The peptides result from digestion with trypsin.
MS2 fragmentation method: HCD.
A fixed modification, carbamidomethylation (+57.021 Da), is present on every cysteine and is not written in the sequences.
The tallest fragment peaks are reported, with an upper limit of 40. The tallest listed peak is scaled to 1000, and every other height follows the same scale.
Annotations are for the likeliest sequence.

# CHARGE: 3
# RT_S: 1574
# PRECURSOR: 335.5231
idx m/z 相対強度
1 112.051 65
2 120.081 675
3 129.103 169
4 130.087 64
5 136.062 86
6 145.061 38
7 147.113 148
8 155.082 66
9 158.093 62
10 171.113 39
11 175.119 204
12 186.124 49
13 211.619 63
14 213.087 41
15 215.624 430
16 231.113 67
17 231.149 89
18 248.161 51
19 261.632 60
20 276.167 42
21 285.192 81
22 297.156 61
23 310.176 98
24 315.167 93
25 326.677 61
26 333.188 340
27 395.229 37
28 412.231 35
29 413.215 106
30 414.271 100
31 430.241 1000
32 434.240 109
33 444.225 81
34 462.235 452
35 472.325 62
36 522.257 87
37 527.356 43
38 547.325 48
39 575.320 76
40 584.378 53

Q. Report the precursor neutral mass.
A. 1003.547 Da, the result of (m/z minus 1.00728) times 3.

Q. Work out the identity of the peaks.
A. 175.119 y1 +R; 276.167 y2 +T; 333.188 y3 +G; 430.241 y4 +P; 215.624 y4²⁺; 186.124 b2 +KG; 315.167 b3 +E; 462.235 b4 +F; 575.320 b5 +L; 158.093 y1-NH3; 412.231 y4-H2O; 413.215 y4-NH3; 297.156 b3-H2O; 444.225 b4-H2O; 434.240 a4; 547.325 a5; 155.082 internal PG; 120.081 F immonium

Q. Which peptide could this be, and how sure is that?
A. KGEFLPGTR
Reliability: 0.99

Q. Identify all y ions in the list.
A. y1, y2, y3 and y4.

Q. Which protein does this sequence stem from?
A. RNA-binding protein Nova-2 (Nova2, A0A1W2P872), residues 445 to 453.

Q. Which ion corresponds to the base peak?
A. The ion observed at m/z 430.241 is y4. It represents the last 4 residues (PGTR), charge 1+.

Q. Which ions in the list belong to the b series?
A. b2, b3, b4 and b5.